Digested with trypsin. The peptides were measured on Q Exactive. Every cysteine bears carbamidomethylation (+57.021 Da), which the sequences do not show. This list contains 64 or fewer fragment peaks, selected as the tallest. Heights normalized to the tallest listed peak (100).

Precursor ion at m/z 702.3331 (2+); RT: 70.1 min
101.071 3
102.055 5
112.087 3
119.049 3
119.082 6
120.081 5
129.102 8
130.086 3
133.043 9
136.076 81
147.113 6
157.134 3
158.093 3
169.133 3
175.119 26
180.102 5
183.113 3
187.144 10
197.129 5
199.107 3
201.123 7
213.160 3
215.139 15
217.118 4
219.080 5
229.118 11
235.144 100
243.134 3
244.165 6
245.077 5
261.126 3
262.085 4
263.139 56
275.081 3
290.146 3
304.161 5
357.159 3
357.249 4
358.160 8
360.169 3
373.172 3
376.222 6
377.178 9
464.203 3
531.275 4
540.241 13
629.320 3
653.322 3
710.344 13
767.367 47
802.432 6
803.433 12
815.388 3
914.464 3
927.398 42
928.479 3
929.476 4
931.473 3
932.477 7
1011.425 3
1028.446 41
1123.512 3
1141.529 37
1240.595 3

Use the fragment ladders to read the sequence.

The neutral mass of the precursor (m/z 702.3331, 2+) is 1402.652 Da.

Starting from water plus a proton (19.018), the y series reads from the C-terminus:
y1 175.119: +156.101 = R
y2 290.146: +115.027 = D
y3 377.178: +87.032 = S
y4 540.241: +163.063 = Y
y5 653.322: +113.081 = L/I
y6 710.344: +57.022 = G
y7 767.367: +57.023 = G
y8 927.398: +160.031 = C(+57.02)
y9 1028.446: +101.048 = T
y10 1141.529: +113.083 = L/I
y11 1240.595: +99.066 = V
Whole peptide (MH+) minus the last y ion: 163.06 = Y

Reading the b ions from the N-terminus, with a proton (1.007) as the start:
b2 263.139: +262.132 = maybe V + Y; order not shown
b3 376.222: +113.083 = L/I

The peptide YVLTCGGLYSDR is the match, with a theoretical mass of 1402.655 Da. Note that the steps do not separate L from I.

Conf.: high
Marked peaks:
y1 175.12
y2 290.15
y3 377.18
y4 540.24
y5 653.32
y6 710.34
y7 767.37
y8 927.40
y8(2+) 464.20
y9 1028.45
y10 1141.53
y11 1240.60
b2 263.14
b3 376.22
y1-NH3 158.09
y9-NH3 1011.43
y10-H2O 1123.51
a2 235.14
int(LT-CO) 187.14
int(LT-H2O) 197.13
int(VL) 213.16
int(LT) 215.14
int(TC) 262.09
int(CGG) 275.08
imm. R-NH3 112.09
imm. C(cam) 133.04
imm. Y 136.08